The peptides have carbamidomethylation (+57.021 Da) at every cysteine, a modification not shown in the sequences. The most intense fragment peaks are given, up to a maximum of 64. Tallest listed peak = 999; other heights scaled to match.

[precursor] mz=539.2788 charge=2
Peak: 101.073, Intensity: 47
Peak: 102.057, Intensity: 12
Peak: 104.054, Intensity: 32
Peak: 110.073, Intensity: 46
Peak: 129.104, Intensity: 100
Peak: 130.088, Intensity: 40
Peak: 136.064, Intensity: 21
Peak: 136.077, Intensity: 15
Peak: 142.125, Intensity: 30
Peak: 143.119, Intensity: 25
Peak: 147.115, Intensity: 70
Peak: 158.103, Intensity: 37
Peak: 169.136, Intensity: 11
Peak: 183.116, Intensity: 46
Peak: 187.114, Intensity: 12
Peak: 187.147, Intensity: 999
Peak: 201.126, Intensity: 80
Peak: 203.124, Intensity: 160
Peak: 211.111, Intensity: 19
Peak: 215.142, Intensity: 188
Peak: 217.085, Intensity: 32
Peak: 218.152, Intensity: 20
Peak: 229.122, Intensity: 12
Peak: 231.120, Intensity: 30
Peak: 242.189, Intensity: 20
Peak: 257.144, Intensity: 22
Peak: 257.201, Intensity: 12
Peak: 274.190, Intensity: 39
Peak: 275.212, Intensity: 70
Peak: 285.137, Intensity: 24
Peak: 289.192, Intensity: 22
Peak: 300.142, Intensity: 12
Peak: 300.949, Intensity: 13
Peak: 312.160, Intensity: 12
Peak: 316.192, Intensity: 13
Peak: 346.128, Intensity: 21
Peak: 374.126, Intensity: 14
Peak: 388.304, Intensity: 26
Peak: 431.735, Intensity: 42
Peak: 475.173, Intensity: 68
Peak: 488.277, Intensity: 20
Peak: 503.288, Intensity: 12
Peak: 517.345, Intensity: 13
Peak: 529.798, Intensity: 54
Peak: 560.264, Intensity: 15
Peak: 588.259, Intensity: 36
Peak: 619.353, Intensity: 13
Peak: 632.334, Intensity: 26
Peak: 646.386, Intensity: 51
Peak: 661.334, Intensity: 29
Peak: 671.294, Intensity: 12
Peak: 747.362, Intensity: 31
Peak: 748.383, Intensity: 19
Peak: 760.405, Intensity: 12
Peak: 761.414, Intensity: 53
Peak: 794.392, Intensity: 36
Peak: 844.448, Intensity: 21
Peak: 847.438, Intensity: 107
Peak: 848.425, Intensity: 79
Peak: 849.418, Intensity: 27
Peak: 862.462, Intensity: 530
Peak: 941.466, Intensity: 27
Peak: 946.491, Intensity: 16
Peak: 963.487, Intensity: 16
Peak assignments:
- y1, 147.115
- y6, 661.334
- y7, 760.405
- y8, 847.438
- b2, 231.120
- y1-H2O, 129.104
- y1-NH3, 130.088
- b3-H2O, 300.142
- a2, 203.124
- imm(Q), 101.073
- imm(M), 104.054
Shortlist: {"MVSVNTQGNK": "90%"}
Chemical formula: C43H76N14O16S
Calculated mass: 1076.5284 Da
Mass error: +13.5 ppm
Cleavages seen: 4 of 9
Protein: Protein translocase subunit SecA (secA, A0AAW9JZ44)
Organism: Carnobacterium maltaromaticum
Likely interfering peptide: TITDEEIKK (2+), giving b2 215.142, y2 275.212, b3 316.192, y4 517.345, b5 560.264, y5 646.386, y6 761.414, y7 862.462

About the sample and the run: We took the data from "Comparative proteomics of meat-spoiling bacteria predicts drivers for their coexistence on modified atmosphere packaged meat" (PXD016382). Sample details: material: bacterial cells; medium: meat simulation medium; time: exponential growth phase. Digest: trypsin. Peptides were fragmented with HCD and the spectra were recorded on Q Exactive HF-X.